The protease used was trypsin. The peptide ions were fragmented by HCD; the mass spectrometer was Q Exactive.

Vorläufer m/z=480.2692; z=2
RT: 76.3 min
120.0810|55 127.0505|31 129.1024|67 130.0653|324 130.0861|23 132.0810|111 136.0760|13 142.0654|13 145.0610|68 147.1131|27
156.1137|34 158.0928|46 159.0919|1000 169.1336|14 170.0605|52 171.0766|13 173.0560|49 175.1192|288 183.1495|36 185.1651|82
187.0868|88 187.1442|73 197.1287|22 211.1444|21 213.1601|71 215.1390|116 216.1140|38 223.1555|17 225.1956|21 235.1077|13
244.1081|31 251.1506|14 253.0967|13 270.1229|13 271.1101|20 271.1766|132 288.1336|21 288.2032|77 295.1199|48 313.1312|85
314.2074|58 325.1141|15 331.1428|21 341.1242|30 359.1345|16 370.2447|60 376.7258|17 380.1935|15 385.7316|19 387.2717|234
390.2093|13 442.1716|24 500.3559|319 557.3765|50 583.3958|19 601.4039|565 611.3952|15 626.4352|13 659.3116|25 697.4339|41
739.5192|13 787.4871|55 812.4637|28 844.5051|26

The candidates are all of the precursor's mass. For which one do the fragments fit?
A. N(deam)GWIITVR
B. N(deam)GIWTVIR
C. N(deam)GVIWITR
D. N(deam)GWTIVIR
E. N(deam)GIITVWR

The answer is N(deam)GWTIVIR, option D. In terms of matched b and y ions, the counts are 6 for A, 6 for B, 4 for C, 9 for D and 4 for E.

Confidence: 99%
Annotation: 145.0610 a2; 158.0928 y1-NH3; 159.0919 W immonium; 173.0560 b2; 175.1192 y1; 185.1651 internal IV-CO; 187.1442 internal TI-CO; 197.1287 internal TI-H2O; 213.1601 internal IV; 215.1390 internal TI; 216.1140 internal GW-CO; 244.1081 internal GW; 270.1229 internal WT-H2O; 271.1766 y2-NH3; 288.1336 internal WT; 288.2032 y2; 314.2074 internal TIV; 331.1428 a3; 341.1242 b3-H2O; 359.1345 b3; 370.2447 y3-NH3; 385.7316 y6-NH3^2+; 387.2717 y3; 442.1716 b4-H2O; 500.3559 y4; 583.3958 y5-H2O; 601.4039 y5; 787.4871 y6; 844.5051 y7